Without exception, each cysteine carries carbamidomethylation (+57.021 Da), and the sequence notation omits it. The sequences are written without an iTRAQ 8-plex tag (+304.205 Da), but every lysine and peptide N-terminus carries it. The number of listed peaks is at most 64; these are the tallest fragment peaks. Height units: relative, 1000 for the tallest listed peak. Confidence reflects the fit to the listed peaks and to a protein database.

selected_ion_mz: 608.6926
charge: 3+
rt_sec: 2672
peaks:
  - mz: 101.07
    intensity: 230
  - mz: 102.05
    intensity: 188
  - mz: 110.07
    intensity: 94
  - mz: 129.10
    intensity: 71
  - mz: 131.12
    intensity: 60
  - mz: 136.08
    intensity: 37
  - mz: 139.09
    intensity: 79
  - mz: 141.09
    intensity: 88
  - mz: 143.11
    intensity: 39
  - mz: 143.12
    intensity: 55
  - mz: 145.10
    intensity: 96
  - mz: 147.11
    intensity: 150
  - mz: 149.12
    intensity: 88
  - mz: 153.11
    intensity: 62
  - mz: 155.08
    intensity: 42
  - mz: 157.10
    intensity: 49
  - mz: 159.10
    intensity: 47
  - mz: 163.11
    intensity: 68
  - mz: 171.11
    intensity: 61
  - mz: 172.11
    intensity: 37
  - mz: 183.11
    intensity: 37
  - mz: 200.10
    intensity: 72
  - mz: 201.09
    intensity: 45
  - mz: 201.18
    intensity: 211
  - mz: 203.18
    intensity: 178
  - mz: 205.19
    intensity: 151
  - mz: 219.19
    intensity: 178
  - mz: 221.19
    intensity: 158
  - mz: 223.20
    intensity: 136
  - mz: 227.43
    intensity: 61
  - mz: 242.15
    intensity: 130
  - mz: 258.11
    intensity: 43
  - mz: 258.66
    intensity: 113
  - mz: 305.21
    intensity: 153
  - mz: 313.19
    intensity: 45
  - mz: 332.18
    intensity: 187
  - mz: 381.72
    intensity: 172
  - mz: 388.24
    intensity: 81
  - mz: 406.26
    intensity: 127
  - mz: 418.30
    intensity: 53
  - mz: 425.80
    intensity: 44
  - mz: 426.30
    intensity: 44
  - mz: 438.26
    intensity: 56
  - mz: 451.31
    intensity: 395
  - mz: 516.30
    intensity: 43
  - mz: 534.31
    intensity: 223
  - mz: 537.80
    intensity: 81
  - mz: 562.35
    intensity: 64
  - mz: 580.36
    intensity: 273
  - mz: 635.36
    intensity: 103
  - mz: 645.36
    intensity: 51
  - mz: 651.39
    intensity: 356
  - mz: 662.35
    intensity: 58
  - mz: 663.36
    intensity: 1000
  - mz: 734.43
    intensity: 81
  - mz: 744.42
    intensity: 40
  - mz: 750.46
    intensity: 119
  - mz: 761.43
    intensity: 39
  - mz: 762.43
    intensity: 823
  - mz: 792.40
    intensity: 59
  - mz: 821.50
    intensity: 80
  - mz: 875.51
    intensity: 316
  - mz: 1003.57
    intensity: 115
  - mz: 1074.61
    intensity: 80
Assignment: TQEVLQAVAEK (prob. 0.99)
PTMs: only the fixed ones
Formula: C66[13C]14H138N20[15N]2O25
Monoisotopic mass: 1823.0614 Da
Precursor mass error: -3.0 ppm
Bond coverage: 10 of 10
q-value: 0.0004
Neutral mass: 1823.056 Da
Order not shown by the fragments: none
Matched peaks: y1 451.31; y2 580.36; y3 651.39; y4 750.46; y5 821.50; b1 406.26; b2 534.31; b3 663.36; b4 762.43; b5 875.51; b6 1003.57; b7 1074.61; y2-H2O 562.35; b2-H2O 516.30; b3-H2O 645.36; b4-H2O 744.42; a3 635.36; a4 734.43; int(AV-CO) 143.12; int(AV) 171.11; int(QA-CO) 172.11; int(QA) 200.10; int(AE) 201.09; int(LQ) 242.15; int(QE) 258.11; int(LQA) 313.19; Imm-Q 101.07; Imm-E 102.05; tag ion 305.21

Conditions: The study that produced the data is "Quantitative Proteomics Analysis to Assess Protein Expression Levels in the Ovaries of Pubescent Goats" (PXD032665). Organism: Capra hircus. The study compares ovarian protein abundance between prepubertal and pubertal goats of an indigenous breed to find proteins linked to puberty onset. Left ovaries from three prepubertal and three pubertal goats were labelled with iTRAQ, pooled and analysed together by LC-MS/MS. Experimental condition: strain: Anhui white goat; material: ovary; itraq mix: prepubertal and pubertal ovaries. The enzyme used for digestion was trypsin. Acquired on Q Exactive HF.